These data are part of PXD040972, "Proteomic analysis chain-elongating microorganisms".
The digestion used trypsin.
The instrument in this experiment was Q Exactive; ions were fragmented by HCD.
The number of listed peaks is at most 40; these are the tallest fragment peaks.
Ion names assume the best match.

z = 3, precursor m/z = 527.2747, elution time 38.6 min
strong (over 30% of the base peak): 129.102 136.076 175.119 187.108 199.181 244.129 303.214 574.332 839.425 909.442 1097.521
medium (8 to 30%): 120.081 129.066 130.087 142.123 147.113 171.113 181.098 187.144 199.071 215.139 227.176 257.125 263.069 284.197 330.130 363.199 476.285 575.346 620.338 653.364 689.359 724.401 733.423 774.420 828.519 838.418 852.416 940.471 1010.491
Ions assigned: 175.12 -> y1 +R, 303.21 -> y2 +K, 574.33 -> y5 +GVD, 689.36 -> y6 +D, 852.42 -> y7 +Y, 909.44 -> y8 +G, 1010.49 -> y9 +T, 1097.52 -> y10 +S, 227.18 -> b2 +IL, 284.20 -> b3 +G, 653.36 -> b7-H2O, 199.18 -> a2, 129.07 -> internal GA, 171.11 -> internal LG, 244.13 -> internal DK, 257.13 -> internal GAQ, 136.08 -> immonium Y
Proposed sequence: ILGAQSTGYDGVDKR - very strong
Modified residues: none
Chemical formula: C67H110N20O24
Monoisotopic mass: 1578.8002 Da
Mass error: +1.3 ppm
Explained intensity: 52%
Bonds covered: 10 of 14
Observed mass: 1578.802 Da